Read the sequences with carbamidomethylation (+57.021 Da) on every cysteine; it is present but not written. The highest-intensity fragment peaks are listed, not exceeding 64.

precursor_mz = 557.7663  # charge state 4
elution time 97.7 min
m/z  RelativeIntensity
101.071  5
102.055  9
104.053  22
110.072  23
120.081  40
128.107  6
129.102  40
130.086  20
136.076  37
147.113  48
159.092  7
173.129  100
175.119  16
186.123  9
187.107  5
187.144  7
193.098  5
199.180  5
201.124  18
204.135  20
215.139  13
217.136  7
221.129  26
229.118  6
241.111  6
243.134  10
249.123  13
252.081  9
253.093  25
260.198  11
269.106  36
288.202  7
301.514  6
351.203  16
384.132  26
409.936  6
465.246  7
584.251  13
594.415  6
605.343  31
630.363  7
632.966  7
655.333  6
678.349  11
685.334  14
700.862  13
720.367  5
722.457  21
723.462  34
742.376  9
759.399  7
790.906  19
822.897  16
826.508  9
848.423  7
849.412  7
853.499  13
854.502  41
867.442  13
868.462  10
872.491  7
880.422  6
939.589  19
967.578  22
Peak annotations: 104.053 = immonium M, 110.072 = immonium H, 120.081 = immonium F, 129.102 = y1-H2O, 130.086 = y1-NH3, 136.076 = immonium Y, 147.113 = y1, 173.129 = a2, 186.123 = y2-H2O, 187.107 = y2-NH3, 201.124 = b2, 204.135 = y2, 241.111 = internal MH-CO, 253.093 = internal HD, 269.106 = internal MH, 351.203 = y3, 384.132 = internal MHD, 465.246 = y4, 584.251 = b5, 632.966 = y16+++, 685.334 = y6, 700.862 = y12++, 848.423 = y15-CH4SO++, 880.422 = y15++
Suggested sequence: SIMHDPM[+15.9949]AMRPFLGYNFGK
Conf.: 0.95
Other candidates: none in contention
Modified residues: oxidation on M7; Calculated monoisotopic mass: 2227.0377 Da; Share of listed intensity explained: 53%; Backbone bonds with an ion: 10 of 18; From protein: phosphoenolpyruvate carboxykinase (GTP) (DPMN_174514, A0A9D4E6I1); Order not shown by the fragments: S1-I2, P6-M7, A8-L13, G14-Y15

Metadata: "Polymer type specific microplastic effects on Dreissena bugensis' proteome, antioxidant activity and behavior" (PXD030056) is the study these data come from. The sample was obtained from Dreissena rostriformis bugensis. Experimental condition: material: digestive gland. Proteins were cut into peptides with trypsin. The instrument was Q Exactive HF-X.